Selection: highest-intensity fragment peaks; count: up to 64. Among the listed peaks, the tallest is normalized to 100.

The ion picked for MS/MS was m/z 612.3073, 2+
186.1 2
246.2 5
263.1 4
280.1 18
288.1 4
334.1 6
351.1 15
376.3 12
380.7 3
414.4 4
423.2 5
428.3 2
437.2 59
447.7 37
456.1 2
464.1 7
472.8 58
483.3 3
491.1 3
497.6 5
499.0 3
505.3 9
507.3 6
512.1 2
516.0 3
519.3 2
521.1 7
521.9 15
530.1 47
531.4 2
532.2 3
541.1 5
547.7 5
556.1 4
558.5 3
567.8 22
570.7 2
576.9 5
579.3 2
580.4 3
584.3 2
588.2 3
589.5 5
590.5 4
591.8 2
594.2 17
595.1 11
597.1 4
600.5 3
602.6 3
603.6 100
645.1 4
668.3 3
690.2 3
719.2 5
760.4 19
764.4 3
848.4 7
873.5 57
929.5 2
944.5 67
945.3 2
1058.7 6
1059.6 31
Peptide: [+229.1629]-ATENDIANF
Confidence: 0.99
Modified residues: a TMT 6/10/11-plex tag on the N-terminus
Chemical formula: C50[13C]4H83N12[15N]O19
Calculated mass: 1222.6033 Da
Mass error: -2.6 ppm
Explained intensity: 38%
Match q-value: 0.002
Specificity: one end was not made by the enzyme
Ion assignments:
263.1 → y2-NH3
280.1 → y2
334.1 → y3-NH3
351.1 → y3
531.4 → b3
579.3 → y5
603.6 → p-H2O++
760.4 → b5
873.5 → b6
944.5 → b7
945.3 → b7 isotope

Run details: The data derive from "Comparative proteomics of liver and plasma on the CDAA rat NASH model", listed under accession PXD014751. This sample is of Rattus norvegicus origin. Conditions of this sample: strain: Han Wistar (RjHan:WI); time: 12 weeks on diet; diet: CDAA and CSAA animals mixed in one TMT plex. The sample was digested using trypsin. Acquisition details: instrument Orbitrap Fusion Lumos, fragmentation CID. Expect fragment mass errors of up to 0.5 m/z.